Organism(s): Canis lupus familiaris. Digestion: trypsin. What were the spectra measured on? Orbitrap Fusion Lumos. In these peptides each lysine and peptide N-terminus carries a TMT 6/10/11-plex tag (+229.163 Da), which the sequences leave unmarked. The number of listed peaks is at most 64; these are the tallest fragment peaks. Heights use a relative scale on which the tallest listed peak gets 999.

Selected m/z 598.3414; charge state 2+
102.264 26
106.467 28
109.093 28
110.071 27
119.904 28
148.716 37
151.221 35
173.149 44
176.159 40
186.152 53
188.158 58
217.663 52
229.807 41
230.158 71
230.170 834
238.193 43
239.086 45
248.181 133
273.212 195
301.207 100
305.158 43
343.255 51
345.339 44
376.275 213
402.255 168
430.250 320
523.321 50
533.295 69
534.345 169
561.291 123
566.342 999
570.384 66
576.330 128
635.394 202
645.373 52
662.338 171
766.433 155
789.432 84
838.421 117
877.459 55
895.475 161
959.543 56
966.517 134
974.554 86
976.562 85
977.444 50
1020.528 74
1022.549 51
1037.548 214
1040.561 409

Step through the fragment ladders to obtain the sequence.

Precursor m/z = 598.3414, charge = 2+, neutral mass = 1194.668 Da.

y ladder from the C-terminus, baseline water + proton = 19.018:
y1 376.275: +357.257 = K(+229.16)
y3 534.345: +158.070 = a mass that would fit A + S, or G + T
y4 635.394: +101.049 = T
y5 766.433: +131.039 = M
y6 895.475: +129.042 = E
The whole peptide (MH+) lies 300.20 above the last y ion, matching A with the terminal +229.16

b series, N-terminal end first, starting from the mass of a proton (1.007):
b1 301.207: +300.200 = A with the terminal +229.16
b2 430.250: +129.043 = E
b3 561.291: +131.041 = M
b4 662.338: +101.047 = T
Gap from the last b ion to MH+ - H2O: 515.33 = an unresolved gap

These steps get as far as AEMT[158.070 Da]K, leaving the gaps open.

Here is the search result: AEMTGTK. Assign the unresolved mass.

158.070 Da is GT, whose residues add up to 158.069.
Peptide mass: 1194.668 Da (calculated).

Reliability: very high
Labelled peaks:
whole tag: 230.170
a1+: 273.212
b1+: 301.207
y1+: 376.275
a2+: 402.255
b2+: 430.250
a3+: 533.295
y3+: 534.345
b3+: 561.291
y4+: 635.394
b4+: 662.338
y5+: 766.433
y6-H2O+: 877.459
y6+: 895.475